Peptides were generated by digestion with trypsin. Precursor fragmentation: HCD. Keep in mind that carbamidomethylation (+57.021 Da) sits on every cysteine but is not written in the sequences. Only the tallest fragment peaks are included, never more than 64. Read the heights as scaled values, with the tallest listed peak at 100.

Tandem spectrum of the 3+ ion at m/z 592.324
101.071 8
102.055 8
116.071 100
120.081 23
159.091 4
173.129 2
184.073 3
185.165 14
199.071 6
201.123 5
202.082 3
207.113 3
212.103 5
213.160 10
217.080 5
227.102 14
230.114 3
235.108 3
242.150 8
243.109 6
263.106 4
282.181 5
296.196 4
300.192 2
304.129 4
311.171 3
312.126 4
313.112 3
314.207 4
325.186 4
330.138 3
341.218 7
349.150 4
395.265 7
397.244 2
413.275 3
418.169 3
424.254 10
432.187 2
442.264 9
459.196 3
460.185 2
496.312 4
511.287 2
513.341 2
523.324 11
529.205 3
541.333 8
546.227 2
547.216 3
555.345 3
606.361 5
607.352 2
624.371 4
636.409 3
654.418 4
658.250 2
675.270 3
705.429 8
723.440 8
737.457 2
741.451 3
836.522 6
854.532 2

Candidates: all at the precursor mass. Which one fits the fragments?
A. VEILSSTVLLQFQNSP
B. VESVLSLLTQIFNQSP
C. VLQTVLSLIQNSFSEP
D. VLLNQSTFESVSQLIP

VLQTVLSLIQNSFSEP, labeled C.

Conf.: 99%
What each peak is:
101.071 imm(Q)
102.055 imm(E)
116.071 y_1
120.081 imm(F)
173.129 int(TV-28)
184.073 int(NS-18)
185.165 a_2
199.071 int(SE-18)
201.123 int(TV)
202.082 int(NS)
207.113 int(SF-28)
212.103 int(QT-18)
213.160 b_2
217.080 int(SE)
227.102 y_2-18
230.114 int(QT)
235.108 int(SF)
242.150 int(LQ)
243.109 int(QN)
282.181 int(VLS-18)
296.196 int(TVL-18)
300.192 int(VLS)
314.207 int(TVL)
330.138 int(QNS)
341.218 b_3
349.150 int(NSF)
413.275 int(VLSL)
424.254 b_4-18
442.264 b_4
513.341 a_5
523.324 b_5-18
541.333 b_5
636.409 b_6-18
654.418 b_6
723.440 b_7-18
741.451 b_7
836.522 b_8-18
854.532 b_8